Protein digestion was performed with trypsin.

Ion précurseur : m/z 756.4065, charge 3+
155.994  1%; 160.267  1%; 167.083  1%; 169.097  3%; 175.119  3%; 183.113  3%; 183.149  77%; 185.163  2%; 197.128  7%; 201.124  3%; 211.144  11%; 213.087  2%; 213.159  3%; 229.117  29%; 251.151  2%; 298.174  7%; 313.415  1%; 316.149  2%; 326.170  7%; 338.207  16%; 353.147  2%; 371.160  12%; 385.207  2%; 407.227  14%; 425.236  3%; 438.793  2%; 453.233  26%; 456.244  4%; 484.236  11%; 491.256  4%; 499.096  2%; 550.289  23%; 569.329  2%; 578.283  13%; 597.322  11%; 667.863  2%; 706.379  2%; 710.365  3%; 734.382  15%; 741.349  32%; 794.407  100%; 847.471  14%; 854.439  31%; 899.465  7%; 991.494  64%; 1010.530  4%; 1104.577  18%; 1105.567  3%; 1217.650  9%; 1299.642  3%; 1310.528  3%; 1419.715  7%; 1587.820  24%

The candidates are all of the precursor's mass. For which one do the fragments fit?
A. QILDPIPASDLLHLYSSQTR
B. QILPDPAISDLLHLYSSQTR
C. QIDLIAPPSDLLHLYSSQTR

Answer A: QILDPIPASDLLHLYSSQTR.

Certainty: confident, 99%
Peaks accounted for: PA internal 169.097, y1 175.119, PI-CO internal 183.149, LD-CO internal 201.124, PI internal 211.144, DP internal 213.087, LD internal 229.117, LH internal 251.151, SDL internal 316.149, LDP internal 326.170, b3-NH3 338.207, b4-NH3 453.233, PASDL internal 484.236, y4 491.256, b5-NH3 550.289, y5 578.283, PASDLL internal 597.322, y12++ 710.365, y6 741.349, y14++ 794.407, y7 854.439, y16++ 899.465, y8 991.494, y9 1104.577, y10 1217.650, y12 1419.715, y14 1587.820